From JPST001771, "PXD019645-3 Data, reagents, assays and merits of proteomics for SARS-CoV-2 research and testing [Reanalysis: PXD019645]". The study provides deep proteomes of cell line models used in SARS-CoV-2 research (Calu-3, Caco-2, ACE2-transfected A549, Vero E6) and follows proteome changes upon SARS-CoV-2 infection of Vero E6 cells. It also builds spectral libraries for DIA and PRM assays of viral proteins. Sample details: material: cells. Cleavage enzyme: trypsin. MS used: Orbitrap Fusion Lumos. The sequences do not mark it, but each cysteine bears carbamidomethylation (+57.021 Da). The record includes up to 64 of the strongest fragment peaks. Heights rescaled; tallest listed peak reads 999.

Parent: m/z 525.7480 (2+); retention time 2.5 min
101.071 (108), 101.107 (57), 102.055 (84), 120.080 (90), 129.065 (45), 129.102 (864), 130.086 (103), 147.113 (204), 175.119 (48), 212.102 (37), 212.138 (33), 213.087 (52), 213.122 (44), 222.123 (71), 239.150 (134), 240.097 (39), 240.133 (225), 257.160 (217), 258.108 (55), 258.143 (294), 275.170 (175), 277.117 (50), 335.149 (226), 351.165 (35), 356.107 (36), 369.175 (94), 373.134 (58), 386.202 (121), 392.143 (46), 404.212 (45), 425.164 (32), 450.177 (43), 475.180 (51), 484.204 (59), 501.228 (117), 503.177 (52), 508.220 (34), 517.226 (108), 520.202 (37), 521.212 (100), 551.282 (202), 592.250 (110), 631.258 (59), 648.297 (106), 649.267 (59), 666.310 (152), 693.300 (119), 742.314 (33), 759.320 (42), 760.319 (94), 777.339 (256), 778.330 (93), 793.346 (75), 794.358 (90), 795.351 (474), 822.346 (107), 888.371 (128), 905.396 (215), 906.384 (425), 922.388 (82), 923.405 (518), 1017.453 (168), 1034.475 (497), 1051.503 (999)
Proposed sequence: KETAEMADR
Est. probability: 0.90
Mods: none | Molecular formula: C41H71N13O17S | Backbone bonds with an ion: 3 of 8 | Residues whose order the peaks leave open: T3-D8
Marked peaks:
101.071 108 unassigned
101.107 57 a1
102.055 84 E immonium
120.080 90 unassigned
129.065 45 unassigned
129.102 864 unassigned
130.086 103 unassigned
147.113 204 unassigned
175.119 48 y1
212.102 37 unassigned
212.138 33 unassigned
213.087 52 unassigned
213.122 44 unassigned
222.123 71 unassigned
239.150 134 unassigned
240.097 39 unassigned
240.133 225 b2-H2O
257.160 217 unassigned
258.108 55 unassigned
258.143 294 b2
275.170 175 unassigned
277.117 50 unassigned
335.149 226 unassigned
351.165 35 unassigned
356.107 36 unassigned
369.175 94 unassigned
373.134 58 unassigned
386.202 121 unassigned
392.143 46 unassigned
404.212 45 unassigned
425.164 32 unassigned
450.177 43 unassigned
475.180 51 unassigned
484.204 59 unassigned
501.228 117 unassigned
503.177 52 unassigned
508.220 34 unassigned
517.226 108 precursor-NH3++
520.202 37 unassigned
521.212 100 unassigned
551.282 202 unassigned
592.250 110 unassigned
631.258 59 unassigned
648.297 106 unassigned
649.267 59 unassigned
666.310 152 unassigned
693.300 119 unassigned
742.314 33 unassigned
759.320 42 unassigned
760.319 94 unassigned
777.339 256 unassigned
778.330 93 unassigned
793.346 75 y7
794.358 90 unassigned
795.351 474 unassigned
822.346 107 unassigned
888.371 128 unassigned
905.396 215 unassigned
906.384 425 unassigned
922.388 82 y8
923.405 518 unassigned
1017.453 168 unassigned
1034.475 497 unassigned
1051.503 999 unassigned
Probable co-eluting peptide: KQEDFEQK (2+), giving 147.113 = y1 | 257.160 = b2 | 275.170 = y2 | 386.202 = b3 | 404.212 = y3 | 501.228 = b4 | 551.282 = y4 | 648.297 = b5 | 666.310 = y5 | 777.339 = b6 | 795.351 = y6 | 905.396 = b7 | 923.405 = y7